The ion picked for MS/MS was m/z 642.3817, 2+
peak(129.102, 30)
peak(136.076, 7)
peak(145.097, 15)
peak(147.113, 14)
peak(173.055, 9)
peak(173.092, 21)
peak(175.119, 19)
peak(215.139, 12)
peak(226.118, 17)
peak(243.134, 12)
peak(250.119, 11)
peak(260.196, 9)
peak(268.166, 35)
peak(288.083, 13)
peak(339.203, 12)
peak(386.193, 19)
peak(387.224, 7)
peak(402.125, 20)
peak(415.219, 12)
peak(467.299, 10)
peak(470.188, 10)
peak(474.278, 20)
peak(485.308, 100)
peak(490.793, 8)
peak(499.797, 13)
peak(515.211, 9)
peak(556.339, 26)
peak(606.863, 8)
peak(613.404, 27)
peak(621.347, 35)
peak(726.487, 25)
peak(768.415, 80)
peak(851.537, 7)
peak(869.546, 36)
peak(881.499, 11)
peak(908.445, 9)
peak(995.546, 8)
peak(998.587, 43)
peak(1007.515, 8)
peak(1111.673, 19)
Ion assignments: 147.113 -> y1+ +K; 260.196 -> y2+ +L; 485.308 -> y4+ +PQ; 613.404 -> y5+ +K; 726.487 -> y6+ +L; 869.546 -> y7+ +E(me); 998.587 -> y8+ +E; 499.797 -> y8++; 1111.673 -> y9+ +L; 556.339 -> y9++; 606.863 -> y10++ +T; 173.092 -> b2+ +AT; 415.219 -> b4+ +LE; 129.102 -> y1-H2O+; 467.299 -> y4-H2O+; 851.537 -> y7-H2O+; 490.793 -> y8-H2O++; 268.166 -> b3-H2O+; 145.097 -> a2+; 387.224 -> a4+; 215.139 -> internal TL; 226.118 -> internal PQ; 243.134 -> internal LE; 339.203 -> internal PQL; 386.193 -> internal LEE(me)
Peptide call: ATLEE(me)LKPQLK 0.90
Mods: methylation on E5; Chemical formula: C58H102N14O18; Error: -0.6 ppm; Share of listed intensity explained: 67%; Observed mass: 1282.749 Da; Residues the ladder does not order: P8-Q9

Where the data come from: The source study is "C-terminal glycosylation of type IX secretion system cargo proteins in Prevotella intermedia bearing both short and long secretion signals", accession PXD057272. Sample: Prevotella intermedia ATCC 25611 = DSM 20706. Conditions of this sample: strain: ATCC 25611; medium: brain-heart infusion and tryptic soy broth with hemin, vitamin K and cysteine; time: 24 h growth. Digestion: trypsin. The spectra were recorded on Orbitrap Fusion Lumos.